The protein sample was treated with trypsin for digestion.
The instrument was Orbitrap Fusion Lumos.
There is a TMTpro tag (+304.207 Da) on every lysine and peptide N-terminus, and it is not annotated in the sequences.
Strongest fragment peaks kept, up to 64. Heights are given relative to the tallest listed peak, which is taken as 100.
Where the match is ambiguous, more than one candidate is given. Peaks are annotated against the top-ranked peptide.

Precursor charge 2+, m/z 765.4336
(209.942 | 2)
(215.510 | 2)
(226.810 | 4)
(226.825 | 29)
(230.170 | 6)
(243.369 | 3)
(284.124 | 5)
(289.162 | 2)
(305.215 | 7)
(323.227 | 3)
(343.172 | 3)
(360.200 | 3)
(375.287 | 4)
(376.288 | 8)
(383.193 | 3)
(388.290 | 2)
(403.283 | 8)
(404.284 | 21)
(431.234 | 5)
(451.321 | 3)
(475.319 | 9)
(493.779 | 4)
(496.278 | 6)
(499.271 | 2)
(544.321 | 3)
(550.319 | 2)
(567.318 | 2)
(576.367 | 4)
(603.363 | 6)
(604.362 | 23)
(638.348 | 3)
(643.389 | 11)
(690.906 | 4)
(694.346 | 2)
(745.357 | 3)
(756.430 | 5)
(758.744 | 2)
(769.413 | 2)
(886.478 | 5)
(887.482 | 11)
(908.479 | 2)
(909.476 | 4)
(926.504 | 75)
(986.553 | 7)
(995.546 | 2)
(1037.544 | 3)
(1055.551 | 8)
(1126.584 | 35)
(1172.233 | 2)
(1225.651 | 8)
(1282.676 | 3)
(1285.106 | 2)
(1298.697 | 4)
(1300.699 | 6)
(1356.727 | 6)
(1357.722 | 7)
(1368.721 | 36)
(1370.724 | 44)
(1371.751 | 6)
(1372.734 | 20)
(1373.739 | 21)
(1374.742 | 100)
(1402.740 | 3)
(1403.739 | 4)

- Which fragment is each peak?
  289.162 -> y3+, 360.200 -> y4+, 431.234 -> y5+, 544.321 -> y6+, 643.389 -> y7+, 926.504 -> y10+, 1055.551 -> y11+, 1126.584 -> y12+, 404.284 -> b1+, 475.319 -> b2+, 604.362 -> b3+, 887.482 -> b6+, 986.553 -> b7+, 343.172 -> y4-NH3+, 909.476 -> y10-NH3+, 1037.544 -> y11-H2O+, 376.288 -> a1+, 576.367 -> a3+, 756.430 -> prec-H2O++, 284.124 -> internal-EPG, 383.193 -> internal-PGEV, 496.278 -> internal-PGEVL, 567.318 -> internal-PGEVLA, 305.215 -> intact tag

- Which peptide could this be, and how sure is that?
  VAEPGEVLAAGGR
Match probability: 0.99

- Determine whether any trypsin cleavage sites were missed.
  The peptide contains none.

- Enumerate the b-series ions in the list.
  b1, b2, b3, b6 and b7.

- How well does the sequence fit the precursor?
  Calc. m/z 765.4340, error -0.5 ppm.

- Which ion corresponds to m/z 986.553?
  The ion b7+ accounts for m/z 986.553: the first 7 residues (VAEPGEV), charge 1+.